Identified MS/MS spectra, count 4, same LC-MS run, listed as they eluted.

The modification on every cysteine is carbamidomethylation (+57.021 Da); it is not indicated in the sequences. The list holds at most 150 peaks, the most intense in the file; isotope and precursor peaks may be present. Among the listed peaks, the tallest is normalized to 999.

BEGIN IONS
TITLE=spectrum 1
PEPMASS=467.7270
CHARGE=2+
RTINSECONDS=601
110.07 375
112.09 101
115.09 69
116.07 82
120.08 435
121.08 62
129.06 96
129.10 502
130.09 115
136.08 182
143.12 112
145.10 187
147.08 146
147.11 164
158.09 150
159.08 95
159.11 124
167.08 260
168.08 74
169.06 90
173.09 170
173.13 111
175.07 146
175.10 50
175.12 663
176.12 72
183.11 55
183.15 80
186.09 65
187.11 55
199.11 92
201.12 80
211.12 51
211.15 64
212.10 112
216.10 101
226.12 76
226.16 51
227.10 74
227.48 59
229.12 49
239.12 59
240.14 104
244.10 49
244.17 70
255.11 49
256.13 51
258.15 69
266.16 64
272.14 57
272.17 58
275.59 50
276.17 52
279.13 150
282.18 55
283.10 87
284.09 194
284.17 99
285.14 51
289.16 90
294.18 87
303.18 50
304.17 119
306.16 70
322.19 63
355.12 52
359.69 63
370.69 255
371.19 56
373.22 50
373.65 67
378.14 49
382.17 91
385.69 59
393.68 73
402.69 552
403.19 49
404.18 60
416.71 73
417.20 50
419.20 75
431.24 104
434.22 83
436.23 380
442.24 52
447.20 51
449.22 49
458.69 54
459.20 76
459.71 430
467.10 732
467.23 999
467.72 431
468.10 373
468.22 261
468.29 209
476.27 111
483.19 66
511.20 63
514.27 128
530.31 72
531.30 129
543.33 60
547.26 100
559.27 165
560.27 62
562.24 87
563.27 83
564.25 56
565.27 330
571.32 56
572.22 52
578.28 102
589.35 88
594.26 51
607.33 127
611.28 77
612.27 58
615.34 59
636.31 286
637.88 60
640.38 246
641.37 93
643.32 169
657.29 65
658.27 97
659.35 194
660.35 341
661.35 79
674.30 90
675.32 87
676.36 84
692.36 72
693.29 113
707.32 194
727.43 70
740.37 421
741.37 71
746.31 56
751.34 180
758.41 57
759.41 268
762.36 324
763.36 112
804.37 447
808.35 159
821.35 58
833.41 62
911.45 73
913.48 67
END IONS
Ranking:
* TASLEEER (90%)
Formula: C37H63N11O17; Measured neutral mass: 933.439 Da
Ion assignments:
175.12  y(1) +R
304.17  y(2) +E
562.24  y(4) +EE
675.32  y(5) +L
762.36  y(6) +S
833.41  y(7) +A
417.20  y(7)++
173.09  b(2) +TA
158.09  y(1)-NH3
145.10  a(2)
112.09  immonium R-NH3
176.12  y(1) M+1
763.36  y(6) M+1
Likely interfering peptide: MPEM[Oxidation]HFK/2 at m/z 468.21, with y(1) 147.11, y(2) 294.18, y(3) 431.24, y(4) 578.28, y(5) 707.32, y(6) 804.37

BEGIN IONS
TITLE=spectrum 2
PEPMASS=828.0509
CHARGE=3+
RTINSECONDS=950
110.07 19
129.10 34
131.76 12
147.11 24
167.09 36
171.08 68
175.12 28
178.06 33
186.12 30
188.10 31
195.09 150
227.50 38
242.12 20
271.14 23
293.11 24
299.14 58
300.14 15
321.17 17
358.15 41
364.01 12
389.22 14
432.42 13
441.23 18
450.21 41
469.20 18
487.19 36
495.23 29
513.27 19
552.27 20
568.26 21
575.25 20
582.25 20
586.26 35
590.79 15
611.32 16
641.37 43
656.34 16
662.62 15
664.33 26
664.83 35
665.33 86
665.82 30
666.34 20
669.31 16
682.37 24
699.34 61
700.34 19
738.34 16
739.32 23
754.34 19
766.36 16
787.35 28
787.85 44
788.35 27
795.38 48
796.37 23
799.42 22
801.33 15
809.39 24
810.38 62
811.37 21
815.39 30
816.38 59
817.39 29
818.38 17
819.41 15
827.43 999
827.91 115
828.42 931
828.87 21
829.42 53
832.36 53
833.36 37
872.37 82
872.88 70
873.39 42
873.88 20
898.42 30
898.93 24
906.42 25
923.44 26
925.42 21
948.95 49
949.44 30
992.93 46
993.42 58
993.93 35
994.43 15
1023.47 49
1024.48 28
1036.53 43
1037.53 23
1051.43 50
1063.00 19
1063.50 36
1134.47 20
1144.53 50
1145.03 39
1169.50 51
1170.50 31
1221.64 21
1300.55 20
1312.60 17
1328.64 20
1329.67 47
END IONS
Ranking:
* GHYEVTGSDDEAGKLQGSGVSSSSK (99%)
Formula: C101H160N30O43; Measured neutral mass: 2481.131 Da
Ion assignments:
147.11  y(1) +K
321.17  y(3) +SS
495.23  y(5) +SS
795.38  y(9)
923.44  y(10) +Q
1036.53  y(11) +L
1221.64  y(13) +GK
611.32  y(13)++
898.42  y(19)++
948.95  y(20)++ +T
1063.00  y(22)++ +EV
1144.53  y(23)++ +Y
195.09  b(2) +GH
358.15  b(3) +Y
487.19  b(4) +E
586.26  b(5) +V
129.10  y(1)-H2O
906.42  y(10)-NH3
568.26  b(5)-H2O
669.31  b(6)-H2O
167.09  a(2)
110.07  immonium H
949.44  y(20)++ M+1
1037.53  y(11) M+1
1063.50  y(22)++ M+1
1145.03  y(23)++ M+1

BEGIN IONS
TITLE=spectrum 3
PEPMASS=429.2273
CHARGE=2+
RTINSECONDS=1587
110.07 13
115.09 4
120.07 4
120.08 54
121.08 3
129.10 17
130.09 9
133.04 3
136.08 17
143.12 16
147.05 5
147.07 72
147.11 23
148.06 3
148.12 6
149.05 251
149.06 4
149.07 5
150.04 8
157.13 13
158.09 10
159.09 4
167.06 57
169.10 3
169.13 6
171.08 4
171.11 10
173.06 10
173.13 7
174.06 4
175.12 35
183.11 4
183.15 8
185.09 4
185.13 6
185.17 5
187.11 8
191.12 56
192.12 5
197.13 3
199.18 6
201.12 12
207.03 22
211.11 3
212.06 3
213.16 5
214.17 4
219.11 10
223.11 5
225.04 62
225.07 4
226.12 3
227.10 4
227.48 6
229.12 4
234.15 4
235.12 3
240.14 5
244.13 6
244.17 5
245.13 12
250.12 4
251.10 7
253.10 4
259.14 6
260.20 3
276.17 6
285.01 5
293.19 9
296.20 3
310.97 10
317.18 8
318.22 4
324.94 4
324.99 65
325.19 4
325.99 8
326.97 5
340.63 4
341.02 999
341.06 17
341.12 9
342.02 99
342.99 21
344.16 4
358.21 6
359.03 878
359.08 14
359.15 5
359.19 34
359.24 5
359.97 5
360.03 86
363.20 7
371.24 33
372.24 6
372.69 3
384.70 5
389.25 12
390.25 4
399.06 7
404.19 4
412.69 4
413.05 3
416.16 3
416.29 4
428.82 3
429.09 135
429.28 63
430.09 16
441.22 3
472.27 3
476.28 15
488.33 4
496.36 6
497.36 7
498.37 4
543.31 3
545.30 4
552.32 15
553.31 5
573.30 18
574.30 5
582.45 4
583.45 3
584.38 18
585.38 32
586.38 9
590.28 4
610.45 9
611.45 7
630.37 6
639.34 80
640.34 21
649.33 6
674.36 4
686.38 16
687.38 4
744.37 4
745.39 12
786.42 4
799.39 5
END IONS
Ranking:
* AFSYLTR (90%)
Formula: C40H60N10O11; Measured neutral mass: 856.440 Da
Ion assignments:
175.12  y(1) +R
276.17  y(2) +T
389.25  y(3) +L
552.32  y(4) +Y
639.34  y(5) +S
786.42  y(6) +F
219.11  b(2) +AF
158.09  y(1)-NH3
259.14  y(2)-NH3
371.24  y(3)-H2O
384.70  y(6)-H2O++
191.12  a(2)
120.08  immonium F
136.08  immonium Y
121.08  immonium F M+1
192.12  a(2) M+1
390.25  y(3) M+1
640.34  y(5) M+1

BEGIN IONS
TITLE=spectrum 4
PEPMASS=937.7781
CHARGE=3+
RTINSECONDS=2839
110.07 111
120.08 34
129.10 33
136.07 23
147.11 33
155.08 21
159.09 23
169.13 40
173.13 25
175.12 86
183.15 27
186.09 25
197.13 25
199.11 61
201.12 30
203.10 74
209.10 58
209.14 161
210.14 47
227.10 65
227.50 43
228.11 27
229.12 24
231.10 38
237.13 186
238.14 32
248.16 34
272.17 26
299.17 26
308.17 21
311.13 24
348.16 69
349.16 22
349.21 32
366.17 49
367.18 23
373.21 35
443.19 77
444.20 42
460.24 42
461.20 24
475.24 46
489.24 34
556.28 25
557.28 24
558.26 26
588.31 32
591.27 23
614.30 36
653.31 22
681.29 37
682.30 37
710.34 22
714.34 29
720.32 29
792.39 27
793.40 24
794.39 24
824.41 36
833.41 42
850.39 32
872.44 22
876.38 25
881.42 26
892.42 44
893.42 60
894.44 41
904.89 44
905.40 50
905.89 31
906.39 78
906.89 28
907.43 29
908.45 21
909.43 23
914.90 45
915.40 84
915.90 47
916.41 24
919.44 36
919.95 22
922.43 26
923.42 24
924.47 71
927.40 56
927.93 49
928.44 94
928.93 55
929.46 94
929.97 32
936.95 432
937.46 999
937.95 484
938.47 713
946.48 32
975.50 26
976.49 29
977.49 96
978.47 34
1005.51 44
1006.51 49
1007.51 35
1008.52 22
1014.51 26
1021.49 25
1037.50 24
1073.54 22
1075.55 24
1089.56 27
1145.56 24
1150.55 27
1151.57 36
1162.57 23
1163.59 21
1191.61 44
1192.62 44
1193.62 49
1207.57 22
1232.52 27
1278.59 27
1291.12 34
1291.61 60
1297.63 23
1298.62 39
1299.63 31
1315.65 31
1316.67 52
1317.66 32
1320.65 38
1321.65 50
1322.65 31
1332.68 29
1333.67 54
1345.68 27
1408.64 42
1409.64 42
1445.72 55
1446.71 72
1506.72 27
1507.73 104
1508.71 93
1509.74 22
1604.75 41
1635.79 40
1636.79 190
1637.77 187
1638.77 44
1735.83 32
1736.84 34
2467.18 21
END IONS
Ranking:
* TEPGTATNHQGLPVMDSEILEMSPEK (90%)
Formula: C118H191N31O44S2; Measured neutral mass: 2810.312 Da
Ion assignments:
147.11  y(1) +K
373.21  y(3) +PE
460.24  y(4) +S
591.27  y(5) +M
720.32  y(6) +E
833.41  y(7) +L
946.48  y(8) +I
1075.55  y(9) +E
1162.57  y(10) +S
1408.64  y(12) +MD
1507.73  y(13) +V
1604.75  y(14) +P
1291.12  y(24)++
231.10  b(2) +TE
1207.57  b(12)
129.10  y(1)-H2O
929.46  y(8)-NH3
1145.56  y(10)-NH3
2467.18  y(23)-NH3
1037.50  b(20)-H2O++
203.10  a(2)
110.07  immonium H
1409.64  y(12) M+1

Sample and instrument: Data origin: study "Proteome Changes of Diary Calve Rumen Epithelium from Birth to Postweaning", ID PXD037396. The sample derives from Bos taurus. Digest: trypsin. Peptides were fragmented with HCD and the spectra were recorded on Q Exactive HF.